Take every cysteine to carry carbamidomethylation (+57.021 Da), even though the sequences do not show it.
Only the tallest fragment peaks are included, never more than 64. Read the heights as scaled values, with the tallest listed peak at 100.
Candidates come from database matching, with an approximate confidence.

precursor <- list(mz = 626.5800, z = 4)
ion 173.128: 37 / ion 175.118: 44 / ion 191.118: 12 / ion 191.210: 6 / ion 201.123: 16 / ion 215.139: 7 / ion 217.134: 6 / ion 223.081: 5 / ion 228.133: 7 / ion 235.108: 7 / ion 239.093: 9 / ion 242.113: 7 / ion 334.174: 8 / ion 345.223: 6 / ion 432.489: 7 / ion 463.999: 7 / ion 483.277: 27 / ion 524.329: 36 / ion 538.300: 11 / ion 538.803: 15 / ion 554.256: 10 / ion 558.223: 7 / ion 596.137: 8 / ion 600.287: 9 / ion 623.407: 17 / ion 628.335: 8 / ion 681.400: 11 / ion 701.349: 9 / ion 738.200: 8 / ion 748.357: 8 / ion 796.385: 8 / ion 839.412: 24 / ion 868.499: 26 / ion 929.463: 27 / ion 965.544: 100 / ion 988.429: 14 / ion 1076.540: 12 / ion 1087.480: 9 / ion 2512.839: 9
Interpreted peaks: 175.12: y1 +R | 524.33: y4 +HVL | 623.41: y5 +V | 868.50: y8 +GST | 965.54: y9 +P | 483.28: y9++ | 600.29: b5 | 701.35: b6 +T | 929.46: b8 +LD | 1076.54: b9 +F | 538.30: y10-H2O++ | 538.80: y10-NH3++ | 173.13: TV-CO internal | 201.12: TV internal | 215.14: TL internal | 242.11: PGS internal | 334.17: YGI internal
Possible identities:
  LKDDQTLDFYGIQPGSTVHVLR as its M+1 isotope (prob. 90%)
Mods: none
Monoisotopic mass: 2501.2914 Da
Intensity explained: 68%
Backbone bonds with an ion: 9 of 21
Protein match: Ubiquitin-like protein 7 (UBL7, Q96S82)
Position in protein: 70-91
Taxon: Homo sapiens
Observed mass: 2502.291 Da (M+1 peak)

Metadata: Source species: Homo sapiens. Recorded for this sample: material: cultured cells; fraction: HILIC fraction 11. Proteins were digested with trypsin. How were the ions fragmented? By HCD.